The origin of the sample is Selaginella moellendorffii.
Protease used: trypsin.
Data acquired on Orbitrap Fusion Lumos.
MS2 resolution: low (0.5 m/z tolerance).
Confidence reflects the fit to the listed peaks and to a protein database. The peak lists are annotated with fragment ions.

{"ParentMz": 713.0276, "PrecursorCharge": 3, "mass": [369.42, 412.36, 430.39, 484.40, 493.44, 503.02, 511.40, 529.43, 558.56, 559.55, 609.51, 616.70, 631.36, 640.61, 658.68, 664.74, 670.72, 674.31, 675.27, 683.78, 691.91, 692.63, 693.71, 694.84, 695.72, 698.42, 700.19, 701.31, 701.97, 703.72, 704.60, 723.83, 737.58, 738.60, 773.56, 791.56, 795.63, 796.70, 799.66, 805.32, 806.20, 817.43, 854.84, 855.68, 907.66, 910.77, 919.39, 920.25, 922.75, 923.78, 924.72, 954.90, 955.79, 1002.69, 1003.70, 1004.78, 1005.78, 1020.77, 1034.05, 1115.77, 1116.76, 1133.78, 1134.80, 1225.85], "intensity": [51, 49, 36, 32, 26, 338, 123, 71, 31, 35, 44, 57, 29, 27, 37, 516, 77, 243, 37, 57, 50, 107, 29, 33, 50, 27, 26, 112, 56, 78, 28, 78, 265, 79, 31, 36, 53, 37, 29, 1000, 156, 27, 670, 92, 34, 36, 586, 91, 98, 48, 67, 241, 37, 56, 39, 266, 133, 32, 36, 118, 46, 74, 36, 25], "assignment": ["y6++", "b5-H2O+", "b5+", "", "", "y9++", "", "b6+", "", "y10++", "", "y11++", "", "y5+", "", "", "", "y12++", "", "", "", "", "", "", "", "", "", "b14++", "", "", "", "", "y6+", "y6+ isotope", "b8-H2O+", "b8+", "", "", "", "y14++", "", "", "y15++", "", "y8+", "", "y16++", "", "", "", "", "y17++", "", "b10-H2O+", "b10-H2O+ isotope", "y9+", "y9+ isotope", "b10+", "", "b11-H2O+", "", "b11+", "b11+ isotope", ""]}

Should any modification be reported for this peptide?
No reportable modification.

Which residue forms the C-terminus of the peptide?
R, that is, arginine.

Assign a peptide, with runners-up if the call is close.
AGTAEVYVDNLPGLPDNVHR [99%]